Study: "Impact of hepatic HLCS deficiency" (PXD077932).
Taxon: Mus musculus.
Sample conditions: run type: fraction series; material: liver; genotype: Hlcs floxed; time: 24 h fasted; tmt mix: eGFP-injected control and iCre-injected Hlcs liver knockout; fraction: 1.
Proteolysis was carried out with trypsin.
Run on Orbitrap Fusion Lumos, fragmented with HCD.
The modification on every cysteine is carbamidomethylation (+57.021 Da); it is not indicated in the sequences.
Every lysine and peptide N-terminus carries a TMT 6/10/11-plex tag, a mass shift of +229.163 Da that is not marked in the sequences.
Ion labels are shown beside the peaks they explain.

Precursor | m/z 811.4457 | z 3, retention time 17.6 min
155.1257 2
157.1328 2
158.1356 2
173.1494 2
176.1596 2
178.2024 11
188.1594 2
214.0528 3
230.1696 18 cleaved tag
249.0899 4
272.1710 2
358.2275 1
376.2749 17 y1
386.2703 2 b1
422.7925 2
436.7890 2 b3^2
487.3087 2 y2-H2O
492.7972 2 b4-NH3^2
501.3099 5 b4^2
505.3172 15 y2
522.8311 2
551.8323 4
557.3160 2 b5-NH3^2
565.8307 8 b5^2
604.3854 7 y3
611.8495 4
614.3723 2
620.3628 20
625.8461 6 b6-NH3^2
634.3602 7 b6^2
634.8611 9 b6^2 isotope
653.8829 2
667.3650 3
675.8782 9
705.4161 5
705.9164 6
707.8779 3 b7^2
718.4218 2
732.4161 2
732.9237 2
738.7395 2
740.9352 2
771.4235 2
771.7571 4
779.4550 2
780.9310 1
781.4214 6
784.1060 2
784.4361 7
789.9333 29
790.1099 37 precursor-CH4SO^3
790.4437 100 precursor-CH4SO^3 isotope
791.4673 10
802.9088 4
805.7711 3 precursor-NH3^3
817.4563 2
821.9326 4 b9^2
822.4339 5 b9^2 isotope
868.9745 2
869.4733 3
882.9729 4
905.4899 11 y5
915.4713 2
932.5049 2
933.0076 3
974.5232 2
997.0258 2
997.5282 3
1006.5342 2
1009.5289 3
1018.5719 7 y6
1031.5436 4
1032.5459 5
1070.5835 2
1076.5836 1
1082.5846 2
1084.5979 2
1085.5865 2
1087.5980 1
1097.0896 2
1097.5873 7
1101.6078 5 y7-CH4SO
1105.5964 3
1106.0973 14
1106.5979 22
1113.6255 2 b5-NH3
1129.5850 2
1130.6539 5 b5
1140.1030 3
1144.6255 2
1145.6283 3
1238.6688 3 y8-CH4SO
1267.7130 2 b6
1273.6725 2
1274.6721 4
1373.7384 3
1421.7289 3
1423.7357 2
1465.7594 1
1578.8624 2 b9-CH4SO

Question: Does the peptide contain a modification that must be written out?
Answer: Yes (oxidation on M7).

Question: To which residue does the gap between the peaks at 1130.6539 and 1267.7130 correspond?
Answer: The residue mass of histidine (H) is 137.0589, which matches the gap of 137.0591.

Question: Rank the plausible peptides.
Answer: RKEEEHM(+15.99)IDWVEK
Confidence in the match: high, 99%

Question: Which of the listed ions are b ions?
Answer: b1, b3, b4, b5, b6, b7 and b9.